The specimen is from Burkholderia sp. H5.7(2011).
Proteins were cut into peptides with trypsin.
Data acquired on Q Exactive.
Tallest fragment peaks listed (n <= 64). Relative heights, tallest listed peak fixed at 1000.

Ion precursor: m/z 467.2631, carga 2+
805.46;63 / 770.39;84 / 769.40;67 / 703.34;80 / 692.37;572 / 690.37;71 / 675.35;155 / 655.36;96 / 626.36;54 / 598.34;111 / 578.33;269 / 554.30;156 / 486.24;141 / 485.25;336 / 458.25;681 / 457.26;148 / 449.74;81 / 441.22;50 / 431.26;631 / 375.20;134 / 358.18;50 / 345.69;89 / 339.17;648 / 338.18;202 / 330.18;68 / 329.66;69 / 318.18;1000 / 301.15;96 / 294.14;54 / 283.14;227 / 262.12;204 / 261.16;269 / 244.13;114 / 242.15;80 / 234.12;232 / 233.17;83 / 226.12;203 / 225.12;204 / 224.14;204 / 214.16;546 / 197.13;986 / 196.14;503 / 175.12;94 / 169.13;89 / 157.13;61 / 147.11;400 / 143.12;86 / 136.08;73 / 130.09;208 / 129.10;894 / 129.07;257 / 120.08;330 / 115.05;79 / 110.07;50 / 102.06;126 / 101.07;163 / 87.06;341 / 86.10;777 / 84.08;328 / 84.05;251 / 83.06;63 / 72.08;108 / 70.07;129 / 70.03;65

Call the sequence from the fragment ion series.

With a charge of 2+, the precursor at m/z 467.2631 amounts to 932.512 Da as a neutral molecule.

y series | from C-terminus | start H2O + H+ (19.018):
y1 147.11: +128.09 = K
y2 261.16: +114.05 = N
y3 318.18: +57.02 = G
y4 431.26: +113.08 = L/I
y5 578.33: +147.07 = F
y6 692.37: +114.04 = N
y7 805.46: +113.09 = L/I
Subtracting the last y ion from MH+: 128.06 = Q

Record: peptide QINFIGNK, matched; mass 932.508 Da, calculated. The ladders do not distinguish L from I.

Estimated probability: 99%
Labelled peaks:
mz,ion
84.05,immonium Q-NH3
84.08,immonium K-NH3
86.10,immonium L/I
87.06,immonium N
101.07,a1+
120.08,immonium F
129.10,y1-H2O+
130.09,y1-NH3+
147.11,y1+
214.16,a2+
224.14,b2-H2O+
225.12,b2-NH3+
234.12,int NF-CO
242.15,b2+
244.13,y2-NH3+
261.16,y2+
262.12,int NF
301.15,y3-NH3+
318.18,y3+
338.18,b3-H2O+
339.17,b3-NH3+
375.20,int INF
431.26,y4+
458.25,p-H2O++
485.25,b4-H2O+
486.24,b4-NH3+
578.33,y5+
598.34,b5-H2O+
655.36,b6-H2O+
675.35,y6-NH3+
692.37,y6+
769.40,b7-H2O+
770.39,b7-NH3+
805.46,y7+